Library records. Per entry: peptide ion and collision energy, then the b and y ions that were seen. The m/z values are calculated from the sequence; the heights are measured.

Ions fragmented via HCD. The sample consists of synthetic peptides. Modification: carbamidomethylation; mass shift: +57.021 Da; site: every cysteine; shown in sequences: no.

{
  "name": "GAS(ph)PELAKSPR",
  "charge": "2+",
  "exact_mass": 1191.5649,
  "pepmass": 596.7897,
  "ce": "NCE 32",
  "mass_to_charge": [175.119,272.172,296.064,336.214,359.204,400.735,449.261,487.299,558.336,671.420,800.462,897.515],
  "h": [2,3,10,2,8,3,100,7,15,17,7,39],
  "ion": ["y1","y2","b3","y6 2+","y3","y7 2+","y8 2+","y4","y5","y6","y7","y8"]
}

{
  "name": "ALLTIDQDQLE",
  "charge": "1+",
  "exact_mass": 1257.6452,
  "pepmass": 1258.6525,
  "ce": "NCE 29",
  "mass_to_charge": [185.128,298.213,399.260,512.344,627.371,747.316,755.430,860.400,870.457,998.515,1111.599],
  "h": [34,39,100,30,34,13,30,13,39,49,28],
  "ion": ["b2","b3","b4","b5","b6","y6","b7","y7","b8","b9","b10"]
}

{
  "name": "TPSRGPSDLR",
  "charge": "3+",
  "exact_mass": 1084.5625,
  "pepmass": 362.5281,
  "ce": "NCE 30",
  "mass_to_charge": [175.119,199.108,288.203,400.722,403.230,444.238,490.262,492.765,587.315,644.336],
  "h": [11,2,100,2,3,56,5,43,3,7],
  "ion": ["y1","b2","y2","y7 2+","y3","y8 2+","y4","y9 2+","y5","y6"]
}

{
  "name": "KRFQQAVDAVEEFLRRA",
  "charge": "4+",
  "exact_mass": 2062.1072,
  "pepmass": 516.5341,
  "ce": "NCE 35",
  "mass_to_charge": [246.156,280.669,331.708,344.698,380.217,396.230,429.751,460.751,487.264,510.285,522.783,545.804,560.330,572.317,603.317,645.678,652.852,688.370,752.399,759.426],
  "h": [1,5,5,3,10,9,4,6,4,14,2,38,5,1,100,5,57,30,4,5],
  "ion": ["y2","b4 2+","y5 2+","b5 2+","b6 2+","y6 2+","b7 2+","y7 2+","b8 2+","y8 2+","b9 2+","y9 2+","b4","b10 2+","y10 2+","y16 3+","y11 2+","y12 2+","y13 2+","b6"]
}

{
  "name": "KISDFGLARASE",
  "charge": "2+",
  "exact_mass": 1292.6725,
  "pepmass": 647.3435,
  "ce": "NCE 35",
  "mass_to_charge": [148.060,235.092,242.186,329.218,444.245,462.231,494.782,533.268,646.352,703.373,850.442,965.469,1052.501,1165.585],
  "h": [3,3,13,5,9,5,1,10,5,31,59,15,100,28],
  "ion": ["y1","y2","b2","b3","b4","y4","b9 2+","y5","y6","y7","y8","y9","y10","y11"]
}

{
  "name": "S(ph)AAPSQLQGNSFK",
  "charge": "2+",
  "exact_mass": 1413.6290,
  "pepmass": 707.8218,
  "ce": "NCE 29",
  "mass_to_charge": [147.113,239.043,294.181,310.080,381.213,495.256,552.278,553.285,588.804,680.336,793.420,921.479,1008.511,1105.564],
  "h": [2,7,2,17,2,1,10,100,10,9,10,6,8,47],
  "ion": ["y1","b2","y2","b3","y3","y4","y5","y10 2+","y11 2+","y6","y7","y8","y9","y10"]
}

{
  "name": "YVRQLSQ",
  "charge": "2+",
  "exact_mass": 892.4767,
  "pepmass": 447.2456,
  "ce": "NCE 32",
  "mass_to_charge": [147.076,234.108,263.139,274.153,330.695,374.211,419.240,547.299,631.352,660.383,730.421,747.415],
  "h": [100,57,9,10,4,8,45,86,100,67,54,54],
  "ion": ["y1","y2","b2","b4 2+","b5 2+","b6 2+","b3","b4","y5","b5","y6","b6"]
}